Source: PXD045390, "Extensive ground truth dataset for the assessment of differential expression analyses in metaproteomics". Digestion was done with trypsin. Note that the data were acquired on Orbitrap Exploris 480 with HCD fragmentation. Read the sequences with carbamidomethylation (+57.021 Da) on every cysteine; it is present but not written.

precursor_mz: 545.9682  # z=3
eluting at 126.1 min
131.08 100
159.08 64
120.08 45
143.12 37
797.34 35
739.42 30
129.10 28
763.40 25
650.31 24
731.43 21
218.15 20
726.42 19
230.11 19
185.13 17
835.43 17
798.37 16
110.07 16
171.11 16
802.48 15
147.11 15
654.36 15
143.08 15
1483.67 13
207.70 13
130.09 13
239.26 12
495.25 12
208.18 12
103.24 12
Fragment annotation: 147.11 is y1 +K; 218.15 is y2 +A; 731.43 is y7; 802.48 is y8 +A; 654.36 is y13++; 739.42 is y15++ +AV; 159.08 is b2 +SA; 230.11 is b3 +A; 650.31 is b7; 763.40 is b8 +I; 129.10 is y1-H2O; 130.09 is y1-NH3; 131.08 is a2; 143.08 is internal AA; 143.12 is internal AV-CO; 171.11 is internal AV; 185.13 is internal LA
Candidate peptides:
  SAAVDLAIAAAETVLAK with a sodium ion in place of a proton (+21.982 Da); the site is not settled (confidence 0.90)